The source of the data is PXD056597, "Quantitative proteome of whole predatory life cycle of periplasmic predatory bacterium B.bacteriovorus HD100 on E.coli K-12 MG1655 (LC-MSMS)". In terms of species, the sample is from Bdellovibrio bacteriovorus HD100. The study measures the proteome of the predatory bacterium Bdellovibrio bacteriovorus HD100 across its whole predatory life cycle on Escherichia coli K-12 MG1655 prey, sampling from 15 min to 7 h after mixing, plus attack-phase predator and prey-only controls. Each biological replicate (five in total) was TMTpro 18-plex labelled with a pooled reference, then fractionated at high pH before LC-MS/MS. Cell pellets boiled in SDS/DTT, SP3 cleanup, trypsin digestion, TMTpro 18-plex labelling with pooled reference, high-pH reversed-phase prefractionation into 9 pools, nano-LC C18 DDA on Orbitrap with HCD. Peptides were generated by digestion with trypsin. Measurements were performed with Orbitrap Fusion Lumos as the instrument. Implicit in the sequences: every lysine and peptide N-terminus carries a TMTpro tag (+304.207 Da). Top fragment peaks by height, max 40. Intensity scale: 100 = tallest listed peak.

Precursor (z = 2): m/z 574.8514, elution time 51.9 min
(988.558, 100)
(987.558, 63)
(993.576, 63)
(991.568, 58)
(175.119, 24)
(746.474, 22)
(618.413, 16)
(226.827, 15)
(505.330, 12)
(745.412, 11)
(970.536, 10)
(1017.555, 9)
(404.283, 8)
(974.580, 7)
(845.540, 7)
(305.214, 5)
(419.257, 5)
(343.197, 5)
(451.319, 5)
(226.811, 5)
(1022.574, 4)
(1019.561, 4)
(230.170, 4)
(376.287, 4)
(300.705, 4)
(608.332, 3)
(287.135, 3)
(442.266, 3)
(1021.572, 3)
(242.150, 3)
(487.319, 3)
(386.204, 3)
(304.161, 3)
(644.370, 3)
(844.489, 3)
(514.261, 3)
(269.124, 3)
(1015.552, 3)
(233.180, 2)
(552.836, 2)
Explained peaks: 175.12 -> y1 +R | 304.16 -> y2 +E | 644.37 -> y5 +LQV | 745.41 -> y6 +T | 404.28 -> b1 +V | 505.33 -> b2 +T | 618.41 -> b3 +L | 746.47 -> b4 +Q | 845.54 -> b5 +V | 974.58 -> b6 +E | 287.14 -> y2-NH3 | 386.20 -> y3-NH3 | 514.26 -> y4-NH3 | 487.32 -> b2-H2O | 376.29 -> a1 | 343.20 -> internal TLQ | 442.27 -> internal TLQV | 305.21 -> tag ion
Putative peptide: VTLQVER, secure, 99%
Elemental formula: C44[13C]7H90N12[15N]2O15 | Calculated monoisotopic mass: 1147.6886 Da | Mass error: -0.3 ppm | Matched intensity: 28% | From protein: General secretion pathway protein C (gspC, Q6MMM7) | Location: 286-292 | Observed mass: 1147.688 Da | Order not shown by the fragments: none